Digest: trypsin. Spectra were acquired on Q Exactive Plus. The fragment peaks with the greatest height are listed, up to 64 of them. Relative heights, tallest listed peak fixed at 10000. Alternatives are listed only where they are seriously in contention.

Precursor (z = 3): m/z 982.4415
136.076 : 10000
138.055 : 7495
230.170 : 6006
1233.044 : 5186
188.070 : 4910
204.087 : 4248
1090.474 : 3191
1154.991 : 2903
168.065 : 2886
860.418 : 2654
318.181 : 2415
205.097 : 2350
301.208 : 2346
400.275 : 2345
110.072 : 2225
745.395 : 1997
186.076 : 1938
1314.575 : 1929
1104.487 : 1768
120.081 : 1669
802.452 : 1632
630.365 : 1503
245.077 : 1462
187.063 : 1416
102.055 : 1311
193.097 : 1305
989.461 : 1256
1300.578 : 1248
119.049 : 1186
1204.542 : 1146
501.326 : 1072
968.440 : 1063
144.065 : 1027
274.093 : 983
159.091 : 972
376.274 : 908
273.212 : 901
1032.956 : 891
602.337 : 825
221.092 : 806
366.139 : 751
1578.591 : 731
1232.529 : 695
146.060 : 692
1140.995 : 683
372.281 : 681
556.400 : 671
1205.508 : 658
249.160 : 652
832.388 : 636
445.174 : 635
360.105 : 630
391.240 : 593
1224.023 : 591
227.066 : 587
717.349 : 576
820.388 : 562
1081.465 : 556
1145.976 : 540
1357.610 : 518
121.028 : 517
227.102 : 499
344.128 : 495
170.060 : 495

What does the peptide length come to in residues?
Residues: 21.

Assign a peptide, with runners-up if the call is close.
#1 (tmt)-AVTEDDEDEDDDK(tmt)EDEVGYIW - almost certain

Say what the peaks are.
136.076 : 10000 imm Y
138.055 : 7495 unknown
230.170 : 6006 intact tag
1233.044 : 5186 b18++
188.070 : 4910 unknown
204.087 : 4248 unknown
1090.474 : 3191 b15++
1154.991 : 2903 b16++
168.065 : 2886 unknown
860.418 : 2654 b6
318.181 : 2415 y2
205.097 : 2350 y1
301.208 : 2346 b1
400.275 : 2345 b2
110.072 : 2225 unknown
745.395 : 1997 b5
186.076 : 1938 unknown
1314.575 : 1929 b19++
1104.487 : 1768 b8
120.081 : 1669 unknown
802.452 : 1632 unknown
630.365 : 1503 b4
245.077 : 1462 int ED
187.063 : 1416 unknown
102.055 : 1311 imm E
193.097 : 1305 int GY-CO
989.461 : 1256 b7
1300.578 : 1248 unknown
119.049 : 1186 unknown
1204.542 : 1146 b17++
501.326 : 1072 b3
968.440 : 1063 b13++
144.065 : 1027 unknown
274.093 : 983 unknown
159.091 : 972 imm W
376.274 : 908 unknown
273.212 : 901 a1
1032.956 : 891 b14++
602.337 : 825 int DK(tmt)E
221.092 : 806 int GY
366.139 : 751 unknown
1578.591 : 731 b12
1232.529 : 695 unknown
146.060 : 692 unknown
1140.995 : 683 unknown
372.281 : 681 a2
556.400 : 671 unknown
1205.508 : 658 unknown
249.160 : 652 unknown
832.388 : 636 unknown
445.174 : 635 unknown
360.105 : 630 int EDD
391.240 : 593 unknown
1224.023 : 591 b18-H2O++
227.066 : 587 int ED-H2O
717.349 : 576 unknown
820.388 : 562 unknown
1081.465 : 556 b15-H2O++
1145.976 : 540 b16-H2O++
1357.610 : 518 unknown
121.028 : 517 unknown
227.102 : 499 unknown
344.128 : 495 unknown
170.060 : 495 unknown

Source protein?
Testican-1 (SPOCK1, A0A8C0SAY0), residues 413 to 433; number of other genes with the same peptide: 2.

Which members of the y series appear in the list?
y1 and y2.